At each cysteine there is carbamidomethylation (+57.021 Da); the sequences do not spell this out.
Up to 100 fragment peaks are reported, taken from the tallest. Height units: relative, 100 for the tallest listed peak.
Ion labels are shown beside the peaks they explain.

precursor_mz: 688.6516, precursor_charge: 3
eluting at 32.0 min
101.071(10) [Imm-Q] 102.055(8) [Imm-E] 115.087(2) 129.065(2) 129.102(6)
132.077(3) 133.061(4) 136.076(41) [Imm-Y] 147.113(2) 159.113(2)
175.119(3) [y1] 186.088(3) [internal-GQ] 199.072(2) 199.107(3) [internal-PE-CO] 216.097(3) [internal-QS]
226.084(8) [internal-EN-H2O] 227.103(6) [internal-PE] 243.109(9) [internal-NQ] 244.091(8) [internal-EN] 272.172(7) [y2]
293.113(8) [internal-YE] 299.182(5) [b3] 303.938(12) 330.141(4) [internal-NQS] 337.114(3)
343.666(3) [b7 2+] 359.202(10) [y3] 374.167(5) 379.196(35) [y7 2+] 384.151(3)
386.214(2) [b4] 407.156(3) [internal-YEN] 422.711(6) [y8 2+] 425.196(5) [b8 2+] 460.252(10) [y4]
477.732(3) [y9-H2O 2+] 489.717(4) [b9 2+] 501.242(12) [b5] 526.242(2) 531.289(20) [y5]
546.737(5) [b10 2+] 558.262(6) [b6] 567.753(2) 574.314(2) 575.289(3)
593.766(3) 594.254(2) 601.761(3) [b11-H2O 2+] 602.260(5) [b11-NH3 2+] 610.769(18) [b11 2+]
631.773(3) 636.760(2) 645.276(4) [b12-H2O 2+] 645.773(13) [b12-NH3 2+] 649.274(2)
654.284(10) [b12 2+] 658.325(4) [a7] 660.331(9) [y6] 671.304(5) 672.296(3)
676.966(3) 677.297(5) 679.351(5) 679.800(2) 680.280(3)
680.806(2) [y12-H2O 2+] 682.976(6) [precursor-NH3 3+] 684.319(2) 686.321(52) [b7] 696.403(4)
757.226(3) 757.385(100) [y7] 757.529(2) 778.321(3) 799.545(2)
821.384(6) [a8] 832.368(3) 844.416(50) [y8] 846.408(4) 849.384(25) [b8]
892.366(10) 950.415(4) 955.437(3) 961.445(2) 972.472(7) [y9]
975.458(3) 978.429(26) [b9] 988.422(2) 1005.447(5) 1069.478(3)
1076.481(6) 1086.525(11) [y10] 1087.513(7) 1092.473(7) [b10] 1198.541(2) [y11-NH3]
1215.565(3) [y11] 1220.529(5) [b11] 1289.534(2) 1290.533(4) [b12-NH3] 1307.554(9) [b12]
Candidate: RAASDGQYENQSPEATSPR
Match confidence: 99%
Other contenders: none found
Modifications: none; Chemical formula: C83H130N28O34; Precursor error: +1.2 ppm; Cleavages seen: 16 of 18; Observed mass: 2062.933 Da

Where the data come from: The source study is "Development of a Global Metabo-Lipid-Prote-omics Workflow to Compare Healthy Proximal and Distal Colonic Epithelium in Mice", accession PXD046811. The sample material stems from Mus musculus. Digestion enzyme: trypsin. Acquisition: HCD on Q Exactive HF-X.